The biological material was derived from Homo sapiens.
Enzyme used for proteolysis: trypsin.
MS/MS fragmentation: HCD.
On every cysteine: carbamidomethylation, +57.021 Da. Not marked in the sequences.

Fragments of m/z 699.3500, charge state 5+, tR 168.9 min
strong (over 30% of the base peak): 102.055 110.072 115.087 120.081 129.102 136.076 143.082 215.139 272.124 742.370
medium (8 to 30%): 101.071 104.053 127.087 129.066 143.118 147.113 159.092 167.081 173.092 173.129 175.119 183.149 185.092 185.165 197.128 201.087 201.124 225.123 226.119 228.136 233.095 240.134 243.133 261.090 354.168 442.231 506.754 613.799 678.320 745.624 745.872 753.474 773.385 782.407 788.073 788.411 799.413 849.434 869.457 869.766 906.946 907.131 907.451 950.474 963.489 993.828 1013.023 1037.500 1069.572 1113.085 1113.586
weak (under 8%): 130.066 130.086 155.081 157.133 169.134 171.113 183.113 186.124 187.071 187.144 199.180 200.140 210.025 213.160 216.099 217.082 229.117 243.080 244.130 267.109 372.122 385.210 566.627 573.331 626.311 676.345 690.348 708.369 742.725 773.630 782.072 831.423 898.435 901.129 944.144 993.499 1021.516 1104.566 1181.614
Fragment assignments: 175.12 = y1, 626.31 = y4, 782.41 = y5, 442.23 = y6²⁺, 506.75 = y7²⁺, 613.80 = y9²⁺, 678.32 = y10²⁺, 742.37 = y11²⁺, 849.43 = y13²⁺, 566.63 = y13³⁺, 906.95 = y14²⁺, 963.49 = y15²⁺, 1013.02 = y16²⁺, 1069.57 = y17²⁺, 1113.09 = y18²⁺, 1181.61 = y19²⁺, 788.07 = y19³⁺, 993.50 = y24³⁺, 143.08 = b2, 272.12 = b3, 385.21 = b4, 898.44 = y14-NH3²⁺, 1104.57 = y18-NH3²⁺, 831.42 = b15-H2O²⁺, 115.09 = a2, 244.13 = a3, 102.06 = imm. E, 104.05 = imm. M, 110.07 = imm. H, 136.08 = imm. Y, 788.41 = y19³⁺ iso1, 907.45 = y14²⁺ iso1, 993.83 = y24³⁺ iso1, 1113.59 = y18²⁺ iso1
Candidate: AAELEMELNEHSLVIDTLKEVDETRKCYR at M+1
Est. probability: 0.90
Mods: only the fixed ones; Theoretical neutral mass: 3490.7072 Da; Matched intensity: 46%; Backbone bonds with an ion: 19 of 28; Protein match: Prefoldin subunit 2 (PFDN2, Q9UHV9); Species: Homo sapiens